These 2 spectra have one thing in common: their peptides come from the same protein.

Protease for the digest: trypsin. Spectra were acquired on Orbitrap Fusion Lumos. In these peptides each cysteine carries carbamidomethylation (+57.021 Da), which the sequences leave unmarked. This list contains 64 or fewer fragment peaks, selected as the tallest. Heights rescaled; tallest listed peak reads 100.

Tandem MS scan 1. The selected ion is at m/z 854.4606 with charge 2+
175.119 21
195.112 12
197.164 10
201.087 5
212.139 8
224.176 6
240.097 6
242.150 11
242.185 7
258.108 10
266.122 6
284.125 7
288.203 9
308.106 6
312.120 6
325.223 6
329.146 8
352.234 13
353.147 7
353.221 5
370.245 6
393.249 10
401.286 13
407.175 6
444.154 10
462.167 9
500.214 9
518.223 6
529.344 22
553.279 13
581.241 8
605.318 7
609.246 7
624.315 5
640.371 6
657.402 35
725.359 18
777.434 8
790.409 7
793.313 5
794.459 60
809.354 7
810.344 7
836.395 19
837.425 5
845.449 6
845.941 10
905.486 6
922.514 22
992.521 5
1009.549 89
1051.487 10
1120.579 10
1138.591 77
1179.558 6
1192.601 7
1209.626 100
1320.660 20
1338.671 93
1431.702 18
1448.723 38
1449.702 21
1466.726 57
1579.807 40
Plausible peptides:
#1 KLQEAESQHQQLLR: very high
Explained peaks: 175.119 (y1), 201.087 (int EA), 224.176 (b2-H2O), 240.097 (int QE-H2O), 242.150 (int LQ), 242.185 (b2), 258.108 (int QE), 266.122 (int QH), 288.203 (y2), 329.146 (int QEA), 352.234 (b3-H2O), 353.221 (b3-NH3), 370.245 (b3), 401.286 (y3), 529.344 (y4), 605.318 (y10 2+), 640.371 (y5-NH3), 657.402 (y5), 725.359 (y12-NH3 2+), 777.434 (y6-NH3), 790.409 (y13 2+), 794.459 (y6), 845.449 (precursor-H2O 2+), 845.941 (precursor-NH3 2+), 905.486 (y7-NH3), 922.514 (y7), 992.521 (y8-NH3), 1009.549 (y8), 1120.579 (y9-H2O), 1138.591 (y9), 1192.601 (y10-NH3), 1209.626 (y10), 1320.660 (y11-H2O), 1338.671 (y11), 1448.723 (y12-H2O), 1449.702 (y12-NH3), 1466.726 (y12), 1579.807 (y13)

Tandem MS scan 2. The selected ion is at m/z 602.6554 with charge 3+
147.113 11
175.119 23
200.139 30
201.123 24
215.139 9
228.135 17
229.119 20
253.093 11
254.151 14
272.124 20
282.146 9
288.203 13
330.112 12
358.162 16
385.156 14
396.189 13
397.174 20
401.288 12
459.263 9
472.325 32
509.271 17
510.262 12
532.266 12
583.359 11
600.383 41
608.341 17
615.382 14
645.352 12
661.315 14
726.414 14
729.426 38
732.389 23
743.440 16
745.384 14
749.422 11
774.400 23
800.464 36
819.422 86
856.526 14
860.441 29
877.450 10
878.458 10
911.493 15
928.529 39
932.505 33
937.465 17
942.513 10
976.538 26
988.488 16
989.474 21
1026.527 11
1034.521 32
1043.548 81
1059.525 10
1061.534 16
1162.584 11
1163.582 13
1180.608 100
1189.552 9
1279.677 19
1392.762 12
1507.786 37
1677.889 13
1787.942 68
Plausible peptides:
#1 QGIDLVHDQAEQAILR: very high
Explained peaks: 175.119 (y1), 201.123 (int ID-CO), 229.119 (int ID), 253.093 (int HD), 282.146 (b3-NH3), 288.203 (y2), 396.189 (b4-H2O), 397.174 (b4-NH3), 401.288 (y3), 472.325 (y4), 509.271 (b5-H2O), 510.262 (b5-NH3), 583.359 (y5-NH3), 600.383 (y5), 608.341 (b6-H2O), 729.426 (y6), 800.464 (y7), 911.493 (y8-NH3), 928.529 (y8), 988.488 (b9-H2O), 989.474 (b9-NH3), 1026.527 (y9-NH3), 1043.548 (y9), 1059.525 (b10-H2O), 1163.582 (y10-NH3), 1180.608 (y10), 1189.552 (b11-NH3), 1279.677 (y11), 1392.762 (y12), 1507.786 (y13), 1677.889 (y15)

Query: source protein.
Tektin (g.23911, A0A1B6GN08, Cuerna arida).

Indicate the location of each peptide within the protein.
QGIDLVHDQAEQAILR (222-237), KLQEAESQHQQLLR (453-466).

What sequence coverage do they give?
30 of 504 residues covered (6%).